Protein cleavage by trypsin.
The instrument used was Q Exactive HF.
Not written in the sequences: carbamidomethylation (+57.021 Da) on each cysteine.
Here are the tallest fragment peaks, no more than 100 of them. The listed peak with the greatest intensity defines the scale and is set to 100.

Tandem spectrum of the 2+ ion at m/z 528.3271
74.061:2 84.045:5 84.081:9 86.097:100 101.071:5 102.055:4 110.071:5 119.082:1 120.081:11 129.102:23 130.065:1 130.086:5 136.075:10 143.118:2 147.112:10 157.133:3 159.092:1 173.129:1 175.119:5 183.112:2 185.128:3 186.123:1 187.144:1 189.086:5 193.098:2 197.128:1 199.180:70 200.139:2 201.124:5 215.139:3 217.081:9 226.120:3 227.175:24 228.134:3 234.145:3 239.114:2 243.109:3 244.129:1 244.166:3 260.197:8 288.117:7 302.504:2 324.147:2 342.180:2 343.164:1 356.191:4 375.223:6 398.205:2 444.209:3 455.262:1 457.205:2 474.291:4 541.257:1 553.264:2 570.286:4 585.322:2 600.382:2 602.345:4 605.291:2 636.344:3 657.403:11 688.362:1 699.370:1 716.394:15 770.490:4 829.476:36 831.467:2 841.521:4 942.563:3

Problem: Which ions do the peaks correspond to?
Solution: 147.112 is y1 +K, 260.197 is y2 +L, 375.223 is y3 +D, 474.291 is y4 +V, 602.345 is y5 +Q, 716.394 is y6 +N, 829.476 is y7 +L, 942.563 is y8 +I, 227.175 is b2 +LI, 129.102 is y1-H2O, 130.086 is y1-NH3, 585.322 is y5-NH3, 699.370 is y6-NH3, 199.180 is a2, 200.139 is LN-CO internal, 228.134 is LN internal, 243.109 is NQ internal, 356.191 is LNQ internal, 455.262 is LNQV internal, 457.205 is NQVD internal, 84.045 is imm(Q-NH3), 84.081 is imm(K-NH3), 86.097 is imm(L/I), 101.071 is imm(Q)

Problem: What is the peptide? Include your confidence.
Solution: LILNQVDLK
Conf.: near certain
Probably mixed in: SEALGALLQR [z=2] - 175.119 is y1, 217.081 is b2, 288.117 is b3, 600.382 is y5, 657.403 is y6, 770.490 is y7, 841.521 is y8